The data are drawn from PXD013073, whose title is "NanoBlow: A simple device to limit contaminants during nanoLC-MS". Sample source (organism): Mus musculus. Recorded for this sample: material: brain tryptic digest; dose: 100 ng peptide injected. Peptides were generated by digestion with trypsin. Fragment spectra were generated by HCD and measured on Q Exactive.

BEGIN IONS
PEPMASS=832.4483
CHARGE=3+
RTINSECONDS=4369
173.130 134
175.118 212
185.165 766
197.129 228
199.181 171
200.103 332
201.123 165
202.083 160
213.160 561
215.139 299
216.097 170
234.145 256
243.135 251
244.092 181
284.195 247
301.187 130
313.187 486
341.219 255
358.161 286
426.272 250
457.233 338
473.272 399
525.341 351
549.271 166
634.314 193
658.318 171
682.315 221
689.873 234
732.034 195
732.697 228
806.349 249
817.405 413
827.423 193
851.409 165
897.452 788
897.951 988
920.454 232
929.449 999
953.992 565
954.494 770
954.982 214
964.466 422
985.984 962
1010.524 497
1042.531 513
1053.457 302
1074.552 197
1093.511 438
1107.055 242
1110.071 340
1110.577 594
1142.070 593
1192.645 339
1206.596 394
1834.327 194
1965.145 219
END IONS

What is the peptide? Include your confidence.
VLAQLLGM(ox)VC(cam)EVRPQVHPNYR [0.99]

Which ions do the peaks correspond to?
929.449: y15^2, 985.984: y16^2, 954.494: y16-CH4SO^2 iso1, 185.165: a2, 1110.577: y19-CH4SO^2 iso1, 1142.070: y19^2, 953.992: y16-CH4SO^2, 213.160: b2, 1042.531: y17^2, 1010.524: y8, 313.187: LAQ internal, 525.341: b5, 1110.071: y19-CH4SO^2, 457.233: y7^2, 426.272: LAQL internal, 284.195: b3, 920.454: y15-H2O^2, 175.118: y1, 827.423: y13^2, 549.271: y4
Another precursor seems to contribute: EIDVLEFGESAPAASK/2 at m/z 831.92, with 234.145: y2, 243.135: b2, 358.161: b3, 473.272: y5, 817.405: y9, 964.466: y10, 1093.511: y11, 1206.596: y12